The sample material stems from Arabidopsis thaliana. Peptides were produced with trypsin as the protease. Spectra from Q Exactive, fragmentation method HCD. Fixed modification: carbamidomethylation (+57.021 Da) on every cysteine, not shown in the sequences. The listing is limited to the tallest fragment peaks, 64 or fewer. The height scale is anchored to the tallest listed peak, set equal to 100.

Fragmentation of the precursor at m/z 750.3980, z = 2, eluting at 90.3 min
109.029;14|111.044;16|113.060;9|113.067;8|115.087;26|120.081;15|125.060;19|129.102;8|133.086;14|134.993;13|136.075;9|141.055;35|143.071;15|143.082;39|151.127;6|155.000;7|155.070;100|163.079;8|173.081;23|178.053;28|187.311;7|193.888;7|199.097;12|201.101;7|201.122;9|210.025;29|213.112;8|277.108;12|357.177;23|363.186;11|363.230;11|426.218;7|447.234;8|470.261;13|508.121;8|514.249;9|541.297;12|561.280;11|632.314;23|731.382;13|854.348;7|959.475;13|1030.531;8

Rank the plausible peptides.
#1 [Carbamyl]-VVDLADIVANNWK, 90%

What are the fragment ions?
y3 447.234
y4 561.280
y5 632.314
y6 731.382
y9 1030.531
b1 143.082
b3 357.177
b4 470.261
b5 541.297
y1-H2O 129.102
a1 115.087

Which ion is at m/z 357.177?
That's b3 at m/z 357.177, in other words the first 3 residues (VVD), charge 1+.

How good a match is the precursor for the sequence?
A theoretical m/z of 750.3963 puts the error at +2.3 ppm.

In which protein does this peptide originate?
Glyceraldehyde-3-phosphate dehydrogenase GAPA1, chloroplastic (GAPA1, P25856), residues 384 to 396 (other genes whose proteins hold it: 5).